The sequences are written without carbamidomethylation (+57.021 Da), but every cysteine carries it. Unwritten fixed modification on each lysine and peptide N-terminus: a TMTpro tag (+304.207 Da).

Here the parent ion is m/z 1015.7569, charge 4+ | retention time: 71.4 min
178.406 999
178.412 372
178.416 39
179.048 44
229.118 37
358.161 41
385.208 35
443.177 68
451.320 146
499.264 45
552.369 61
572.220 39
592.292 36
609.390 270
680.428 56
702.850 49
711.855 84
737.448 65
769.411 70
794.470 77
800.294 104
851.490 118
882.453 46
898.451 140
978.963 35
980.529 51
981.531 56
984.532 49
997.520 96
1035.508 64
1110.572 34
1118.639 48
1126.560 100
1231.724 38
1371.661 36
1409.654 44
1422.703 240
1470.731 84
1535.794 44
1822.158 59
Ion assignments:
* 451.32 = y1
* 552.37 = y2
* 609.39 = y3
* 680.43 = y4
* 737.45 = y5
* 794.47 = y6
* 851.49 = y7
* 980.53 = y8
* 1422.70 = y12
* 711.86 = y12++
* 1535.79 = y13
* 769.41 = b4
* 898.45 = b5
* 997.52 = b6
* 1126.56 = b7
* 1371.66 = b10
* 1470.73 = b11
* 702.85 = y12-H2O++
* 229.12 = int. VE
* 358.16 = int. EVE
* 443.18 = int. PSEE
* 572.22 = int. PSEEE
* 981.53 = y8 M+1
Possible identities: {"TM(+31.99)TVEVEGSTVNDQQLEEVVLPSEEEGGGAGTK": "85%"}
Modifications: dioxidation on M2
Calculated mass: 4058.9975 Da
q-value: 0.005
Protein match: A-kinase anchor protein 12 (AKAP12, Q02952)
Protein positions: 1641-1673
Neutral mass: 4058.998 Da

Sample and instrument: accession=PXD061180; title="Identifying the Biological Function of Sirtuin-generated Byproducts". The biological source of the sample is Homo sapiens. The sample: strain: HCT116; material: cell lysate; extract: soluble fraction after 48-58 °C heat gradient; multiplexed treatments: water control, O-acetyl-ADP-ribose, ADP-ribose, nicotinamide, NAD, AMP (1 mM each). Proteins were subjected to digestion with trypsin. Spectra were recorded on Orbitrap Fusion Lumos using HCD fragmentation.